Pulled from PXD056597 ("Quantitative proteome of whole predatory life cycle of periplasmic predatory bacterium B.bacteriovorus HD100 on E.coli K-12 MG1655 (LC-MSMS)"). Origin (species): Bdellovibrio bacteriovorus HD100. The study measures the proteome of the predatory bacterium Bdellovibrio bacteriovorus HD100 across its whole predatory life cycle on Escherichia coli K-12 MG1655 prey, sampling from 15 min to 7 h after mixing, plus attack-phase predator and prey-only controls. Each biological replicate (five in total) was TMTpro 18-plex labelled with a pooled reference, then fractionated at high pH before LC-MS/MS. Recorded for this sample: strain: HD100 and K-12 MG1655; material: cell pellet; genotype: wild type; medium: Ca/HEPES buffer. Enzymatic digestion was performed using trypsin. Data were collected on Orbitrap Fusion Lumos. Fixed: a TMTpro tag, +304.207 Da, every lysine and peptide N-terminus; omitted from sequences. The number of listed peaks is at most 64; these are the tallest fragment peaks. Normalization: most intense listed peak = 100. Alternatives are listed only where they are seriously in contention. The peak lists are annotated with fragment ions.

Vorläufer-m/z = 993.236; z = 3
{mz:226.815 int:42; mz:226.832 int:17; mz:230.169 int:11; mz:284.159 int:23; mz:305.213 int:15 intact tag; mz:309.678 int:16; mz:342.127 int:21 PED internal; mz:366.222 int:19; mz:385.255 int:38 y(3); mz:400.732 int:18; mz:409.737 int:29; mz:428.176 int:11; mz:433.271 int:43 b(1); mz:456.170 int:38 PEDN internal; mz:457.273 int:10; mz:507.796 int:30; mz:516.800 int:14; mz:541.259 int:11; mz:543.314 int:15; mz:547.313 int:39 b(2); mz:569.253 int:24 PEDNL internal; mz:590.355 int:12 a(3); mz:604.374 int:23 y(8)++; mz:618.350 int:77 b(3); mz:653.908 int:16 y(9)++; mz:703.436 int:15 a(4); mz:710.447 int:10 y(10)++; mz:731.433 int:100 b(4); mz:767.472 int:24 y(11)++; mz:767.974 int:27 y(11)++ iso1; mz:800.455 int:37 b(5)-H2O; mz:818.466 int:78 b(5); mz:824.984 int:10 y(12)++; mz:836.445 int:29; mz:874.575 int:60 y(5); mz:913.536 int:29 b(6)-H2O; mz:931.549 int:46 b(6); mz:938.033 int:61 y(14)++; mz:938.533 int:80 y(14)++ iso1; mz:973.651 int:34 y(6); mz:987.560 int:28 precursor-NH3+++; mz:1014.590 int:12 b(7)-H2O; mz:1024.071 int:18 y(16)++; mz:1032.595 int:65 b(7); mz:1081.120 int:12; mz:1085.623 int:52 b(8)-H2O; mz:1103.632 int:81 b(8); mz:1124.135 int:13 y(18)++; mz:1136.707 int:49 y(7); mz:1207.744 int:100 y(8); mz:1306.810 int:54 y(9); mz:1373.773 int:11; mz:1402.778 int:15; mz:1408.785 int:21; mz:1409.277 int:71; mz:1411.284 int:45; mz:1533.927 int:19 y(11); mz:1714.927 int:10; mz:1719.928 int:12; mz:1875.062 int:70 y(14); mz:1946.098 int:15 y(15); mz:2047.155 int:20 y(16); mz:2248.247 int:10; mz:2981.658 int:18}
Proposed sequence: QNALSITAPEDNLVAYVGKPIR
Conf.: 0.99
Share of listed intensity explained: 75% | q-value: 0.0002 | Order not fixed by the main ion series: P9-E10, G18-K19, P20-R22